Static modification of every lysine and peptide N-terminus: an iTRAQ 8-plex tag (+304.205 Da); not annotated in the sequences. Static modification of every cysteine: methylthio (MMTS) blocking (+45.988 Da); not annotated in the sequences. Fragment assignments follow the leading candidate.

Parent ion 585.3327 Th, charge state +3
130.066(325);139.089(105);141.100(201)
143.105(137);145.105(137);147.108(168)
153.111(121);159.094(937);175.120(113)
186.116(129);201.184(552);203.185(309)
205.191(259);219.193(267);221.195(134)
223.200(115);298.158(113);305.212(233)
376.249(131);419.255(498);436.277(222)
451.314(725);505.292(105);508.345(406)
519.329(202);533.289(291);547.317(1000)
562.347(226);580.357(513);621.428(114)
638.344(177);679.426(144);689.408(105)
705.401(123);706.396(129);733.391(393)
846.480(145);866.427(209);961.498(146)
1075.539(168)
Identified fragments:
- y1+, 451.314
- y2+, 580.357
- y3+, 679.426
- b1+, 419.255
- b2+, 547.317
- b3+, 733.391
- b4+, 846.480
- b5+, 961.498
- b6+, 1075.539
- y2-H2O+, 562.347
- a3+, 705.401
- immonium W, 159.094
- cleaved tag, 305.212
Likeliest peptide: NQWIDNVEK, fairly high
PTMs: only the fixed ones
Theoretical neutral mass: 1752.9620 Da
Mass error: +8.1 ppm
Explained intensity: 50%
Backbone bonds with an ion: 8 of 8
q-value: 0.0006
Species: Homo sapiens
Stretches of unproven order: none

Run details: The sample material stems from Homo sapiens. Experimental condition: strain: Calu-3; material: cells. The peptides come from proteins digested with trypsin. The mass spectrometer used for acquisition was TripleTOF 5600.